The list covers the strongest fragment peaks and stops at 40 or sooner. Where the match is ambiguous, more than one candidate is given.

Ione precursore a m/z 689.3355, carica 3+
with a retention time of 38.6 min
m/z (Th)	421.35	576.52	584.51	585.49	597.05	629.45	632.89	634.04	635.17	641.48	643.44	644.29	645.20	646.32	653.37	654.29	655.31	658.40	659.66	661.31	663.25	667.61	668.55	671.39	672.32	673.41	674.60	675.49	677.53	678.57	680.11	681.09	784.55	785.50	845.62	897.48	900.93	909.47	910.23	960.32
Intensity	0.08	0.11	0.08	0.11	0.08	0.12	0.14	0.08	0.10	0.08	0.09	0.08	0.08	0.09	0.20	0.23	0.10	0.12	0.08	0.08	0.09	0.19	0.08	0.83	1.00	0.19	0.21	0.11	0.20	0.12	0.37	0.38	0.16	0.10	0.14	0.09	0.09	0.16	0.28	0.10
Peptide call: FTENTRFC[Carbamidomethyl]LIC[Carbamidomethyl]NYLSK (0.90)
Modifications: carbamidomethylation on C8 and carbamidomethylation on C11; Elemental formula: C91H140N24O27S2; Precursor mass error: +4.1 ppm; Explained intensity: 11%; Protein: Replication factor C subunit 5 (RFC5, P40937); Observed mass: 2064.985 Da
Fragment annotation: b9^2+ (585.49) | y10^2+ (659.66) | y6 (784.55) | y6 13C (785.50) | y7 (897.48) | y14^2+ (909.47) | y15^2+ or b15^2+ (960.32)

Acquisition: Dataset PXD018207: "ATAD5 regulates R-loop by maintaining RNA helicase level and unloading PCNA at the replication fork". The sample originates from Homo sapiens. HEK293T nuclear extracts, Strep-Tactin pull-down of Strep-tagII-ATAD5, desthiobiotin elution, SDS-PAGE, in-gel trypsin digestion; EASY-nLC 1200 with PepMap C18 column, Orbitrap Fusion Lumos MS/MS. Sample conditions: strain: HEK293T; material: nuclear extract; treatment: bait Strep-tagII-ATAD5; extract: Strep-Tactin pull-down. The digestion used trypsin. Spectra were recorded on Orbitrap Fusion Lumos using CID fragmentation. Fragment masses are of low resolution, good to about 0.5 m/z.